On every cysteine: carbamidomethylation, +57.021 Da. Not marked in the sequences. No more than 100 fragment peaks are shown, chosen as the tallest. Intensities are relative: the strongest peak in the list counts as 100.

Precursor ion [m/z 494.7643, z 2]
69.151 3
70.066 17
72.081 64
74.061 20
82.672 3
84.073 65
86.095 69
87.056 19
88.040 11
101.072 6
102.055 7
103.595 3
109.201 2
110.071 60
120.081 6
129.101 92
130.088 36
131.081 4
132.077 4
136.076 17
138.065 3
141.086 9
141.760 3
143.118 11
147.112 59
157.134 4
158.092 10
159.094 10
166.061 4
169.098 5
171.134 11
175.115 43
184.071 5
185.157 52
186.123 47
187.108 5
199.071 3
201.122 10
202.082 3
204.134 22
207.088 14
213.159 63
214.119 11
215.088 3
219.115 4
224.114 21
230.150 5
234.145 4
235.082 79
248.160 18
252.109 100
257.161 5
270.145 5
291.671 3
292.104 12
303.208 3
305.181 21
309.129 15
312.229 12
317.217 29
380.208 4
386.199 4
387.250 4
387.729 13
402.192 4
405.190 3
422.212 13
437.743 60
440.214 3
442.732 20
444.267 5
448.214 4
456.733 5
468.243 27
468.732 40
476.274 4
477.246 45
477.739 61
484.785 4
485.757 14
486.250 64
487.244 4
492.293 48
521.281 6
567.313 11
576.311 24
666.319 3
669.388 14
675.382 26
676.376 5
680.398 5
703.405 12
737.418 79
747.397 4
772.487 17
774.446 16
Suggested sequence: NHGLVYGTK, 99%
Modifications: none
Bond coverage: 8 of 8
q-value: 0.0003
Precursor neutral mass: 987.514 Da
Ions assigned: 72.08 = imm(V); 74.06 = imm(T); 86.10 = imm(L/I); 87.06 = a1; 110.07 = imm(H); 129.10 = y1-H2O; 130.09 = y1-NH3; 136.08 = imm(Y); 147.11 = y1; 213.16 = LV internal; 224.11 = a2; 230.15 = y2-H2O; 235.08 = b2-NH3; 248.16 = y2; 252.11 = b2; 292.10 = b3-NH3; 305.18 = y3; 309.13 = b3; 405.19 = b4-NH3; 422.21 = b4; 437.74 = y8²⁺; 468.24 = y4; 485.76 = precursor-H2O²⁺; 486.25 = precursor-NH3²⁺; 521.28 = b5; 567.31 = y5; 680.40 = y6; 737.42 = y7

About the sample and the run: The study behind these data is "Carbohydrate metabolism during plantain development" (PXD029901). Origin (species): Musa AAB Group. Proteolytic enzyme: trypsin. The measurements were made on Q Exactive.